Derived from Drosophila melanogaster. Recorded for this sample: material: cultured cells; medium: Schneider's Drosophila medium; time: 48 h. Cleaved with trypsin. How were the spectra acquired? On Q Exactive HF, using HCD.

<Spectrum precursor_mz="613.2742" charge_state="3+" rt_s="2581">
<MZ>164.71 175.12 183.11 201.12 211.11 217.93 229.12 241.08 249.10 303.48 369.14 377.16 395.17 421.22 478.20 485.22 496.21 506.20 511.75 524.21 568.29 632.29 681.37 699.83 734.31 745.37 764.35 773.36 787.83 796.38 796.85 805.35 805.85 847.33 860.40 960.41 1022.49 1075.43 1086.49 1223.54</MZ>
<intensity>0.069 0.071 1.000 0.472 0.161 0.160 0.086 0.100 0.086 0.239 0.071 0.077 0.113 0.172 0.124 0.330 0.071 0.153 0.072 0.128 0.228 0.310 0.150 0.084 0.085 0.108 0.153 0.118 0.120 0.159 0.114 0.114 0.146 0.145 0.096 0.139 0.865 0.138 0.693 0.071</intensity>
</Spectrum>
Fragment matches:
ion	m/z
y1	175.12
y3	485.22
y4	632.29
y5	745.37
y6	860.40
y8	1086.49
y9	1223.54
y12^2	805.35
b2	229.12
y3-64	421.22
y4-64	568.29
y5-64	681.37
y8-64	1022.49
y12-64^2	773.36
b2-18	211.11
b6-18	734.31
b8-18	960.41
b9-18	1075.43
a2	201.12
internal EQH-18	377.16
internal EQH	395.17
internal EEQH	524.21
y12^2 iso1	805.85
ID: EVEEQHPEDLFYM(ox)R, probability 99%
Modifications: oxidation on M13
Mass error: +1.0 ppm
Backbone bonds with an ion: 8 of 13
Residues the ladder does not order: E1-V2, E3-Q5, P7-E8, Y12-M13